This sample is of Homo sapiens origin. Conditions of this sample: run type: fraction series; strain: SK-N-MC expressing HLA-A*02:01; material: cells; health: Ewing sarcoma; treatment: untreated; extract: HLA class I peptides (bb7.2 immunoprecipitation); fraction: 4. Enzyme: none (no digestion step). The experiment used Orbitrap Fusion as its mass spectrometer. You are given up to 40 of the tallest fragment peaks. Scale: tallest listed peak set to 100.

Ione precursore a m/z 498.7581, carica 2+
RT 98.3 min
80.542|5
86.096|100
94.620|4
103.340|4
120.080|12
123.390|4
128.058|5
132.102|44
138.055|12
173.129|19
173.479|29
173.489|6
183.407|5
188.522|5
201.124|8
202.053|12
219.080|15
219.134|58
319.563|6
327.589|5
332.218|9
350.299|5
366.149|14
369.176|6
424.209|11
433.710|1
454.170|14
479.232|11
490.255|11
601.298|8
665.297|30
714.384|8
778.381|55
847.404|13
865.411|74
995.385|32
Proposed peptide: AM(ox)FLGELSL, 99%
Monoisotopic mass: 995.4998 Da | Precursor error: +1.9 ppm | Backbone bonds with an ion: 6 of 8 | Species: Homo sapiens | Precursor neutral mass: 995.502 Da
Peak assignments:
| m/z | ion |
|---|---|
| 86.096 | Imm-L/I |
| 120.080 | Imm-F |
| 132.102 | y1 |
| 201.124 | y2-H2O |
| 219.080 | b2 |
| 219.134 | y2 |
| 332.218 | y3 |
| 366.149 | b3 |
| 479.232 | b4 |
| 601.298 | b6-CH4SO |
| 665.297 | b6 |
| 714.384 | b7-CH4SO |
| 778.381 | b7 |
| 847.404 | b8-H2O |
| 865.411 | b8 |